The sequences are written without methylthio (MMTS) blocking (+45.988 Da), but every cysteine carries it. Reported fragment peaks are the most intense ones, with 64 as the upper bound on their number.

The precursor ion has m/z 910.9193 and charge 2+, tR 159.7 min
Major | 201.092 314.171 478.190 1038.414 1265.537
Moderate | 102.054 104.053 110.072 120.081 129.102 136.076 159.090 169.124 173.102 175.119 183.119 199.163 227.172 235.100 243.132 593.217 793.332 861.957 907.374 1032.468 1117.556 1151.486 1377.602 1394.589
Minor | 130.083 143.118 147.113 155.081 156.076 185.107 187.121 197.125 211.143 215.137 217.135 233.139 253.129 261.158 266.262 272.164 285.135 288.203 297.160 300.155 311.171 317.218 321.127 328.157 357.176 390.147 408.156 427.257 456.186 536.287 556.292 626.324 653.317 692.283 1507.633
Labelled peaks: y1+ = 175.119; y4+ = 478.190; y5+ = 593.217; y9+ = 1038.414; y10+ = 1151.486; y11+ = 1265.537; y12+ = 1394.589; b3+ = 314.171; b4+ = 427.257; b5+ = 556.292; b6-NH3+ = 653.317; internal IAD = 300.155; internal LEN = 357.176; imm E = 102.054; imm M = 104.053
Best candidate: AELLENLM(+15.99)NIADGPCR
Reliability: moderate
Runners-up: AELLENLMNIADGP(+15.99)CR [very low]
Too few site-determining ions to place the modification firmly.
Precursor neutral mass: 1819.824 Da

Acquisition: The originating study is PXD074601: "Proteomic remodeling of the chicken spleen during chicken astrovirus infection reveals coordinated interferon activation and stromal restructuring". This sample is of Gallus gallus origin. Conditions of this sample: strain: specific-pathogen-free White Leghorn; material: spleen; time: 4 days post-infection. Digest: trypsin. MS instrument: Q Exactive.